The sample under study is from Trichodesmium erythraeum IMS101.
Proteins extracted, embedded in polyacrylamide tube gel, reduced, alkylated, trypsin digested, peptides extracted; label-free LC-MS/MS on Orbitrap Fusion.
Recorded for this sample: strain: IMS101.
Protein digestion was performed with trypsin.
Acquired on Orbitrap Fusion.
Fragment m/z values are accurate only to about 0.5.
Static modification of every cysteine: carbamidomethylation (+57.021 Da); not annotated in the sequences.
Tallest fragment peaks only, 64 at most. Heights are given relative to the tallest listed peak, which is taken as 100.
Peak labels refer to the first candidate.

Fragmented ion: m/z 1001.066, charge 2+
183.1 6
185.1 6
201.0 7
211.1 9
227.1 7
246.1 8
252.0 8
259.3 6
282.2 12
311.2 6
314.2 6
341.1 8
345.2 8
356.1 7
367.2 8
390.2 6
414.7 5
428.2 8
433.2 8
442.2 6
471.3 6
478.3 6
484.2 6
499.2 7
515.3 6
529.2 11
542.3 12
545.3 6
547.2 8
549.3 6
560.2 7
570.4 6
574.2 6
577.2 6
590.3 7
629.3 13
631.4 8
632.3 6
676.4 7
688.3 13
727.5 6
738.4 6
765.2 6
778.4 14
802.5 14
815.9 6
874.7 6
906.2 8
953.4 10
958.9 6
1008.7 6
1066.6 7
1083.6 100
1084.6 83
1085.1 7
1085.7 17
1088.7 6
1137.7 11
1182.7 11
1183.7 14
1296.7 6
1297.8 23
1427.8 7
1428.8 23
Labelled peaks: y4 390.2; y6 +SL 590.3; y11 1083.6; y11^2 542.3; y12 +V 1182.7; y13 +N 1296.7; y14 +M 1427.8; b5 574.2; y9-H2O^2 428.2; y11-NH3 1066.6; b3-H2O 314.2; b6-NH3 688.3; a4 433.2; y8 or b7-NH3 802.5; y11 isotope 1084.6
Potential peptides: {"FLAELMNVPIAIVSLGASR": 0.90}
Molecular formula: C91H153N23O25S; Theoretical neutral mass: 2000.1129 Da; Cleavages seen: 6 of 18; From protein: Adenylosuccinate synthetase (purA, Q10ZD0); Position in protein: 399-417; Precursor neutral mass: 2000.117 Da